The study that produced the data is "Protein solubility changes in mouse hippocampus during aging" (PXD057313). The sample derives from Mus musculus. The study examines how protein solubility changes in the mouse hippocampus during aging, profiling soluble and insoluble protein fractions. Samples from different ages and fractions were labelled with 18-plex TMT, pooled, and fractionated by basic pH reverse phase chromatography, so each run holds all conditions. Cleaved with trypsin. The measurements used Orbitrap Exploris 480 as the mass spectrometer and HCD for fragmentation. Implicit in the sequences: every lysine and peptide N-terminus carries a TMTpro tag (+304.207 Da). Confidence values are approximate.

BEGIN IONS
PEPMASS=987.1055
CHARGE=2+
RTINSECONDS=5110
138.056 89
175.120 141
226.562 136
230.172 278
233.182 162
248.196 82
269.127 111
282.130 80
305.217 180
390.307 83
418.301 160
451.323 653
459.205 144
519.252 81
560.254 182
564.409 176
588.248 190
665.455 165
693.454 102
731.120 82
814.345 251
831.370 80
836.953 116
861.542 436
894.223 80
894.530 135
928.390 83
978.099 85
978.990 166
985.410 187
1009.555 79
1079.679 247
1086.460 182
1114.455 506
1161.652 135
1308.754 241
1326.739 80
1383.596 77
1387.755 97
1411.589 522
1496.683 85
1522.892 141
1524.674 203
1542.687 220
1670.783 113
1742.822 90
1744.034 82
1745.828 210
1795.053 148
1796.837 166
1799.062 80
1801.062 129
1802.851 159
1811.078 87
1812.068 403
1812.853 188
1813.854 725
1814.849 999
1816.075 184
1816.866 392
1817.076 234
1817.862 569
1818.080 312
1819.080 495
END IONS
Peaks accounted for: 451.323 (y1); 564.409 (y2); 665.455 (y3); 894.530 (y5); 1009.555 (y6); 418.301 (b1); 1079.679 (b4); 1308.754 (b6); 1522.892 (b8); 390.307 (a1); 978.099 (precursor-H2O 2+); 305.217 (whole tag)
Assignment: LNKDNDTLK [secure, 99%]
Mods: only the fixed ones
Elemental formula: C68[13C]21H152N16[15N]6O26
Theoretical neutral mass: 1972.1775 Da
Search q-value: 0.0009
Protein: Golgi reassembly-stacking protein 2 (Gorasp2, Q99JX3)
Residues: 48-56
Taxon: Mus musculus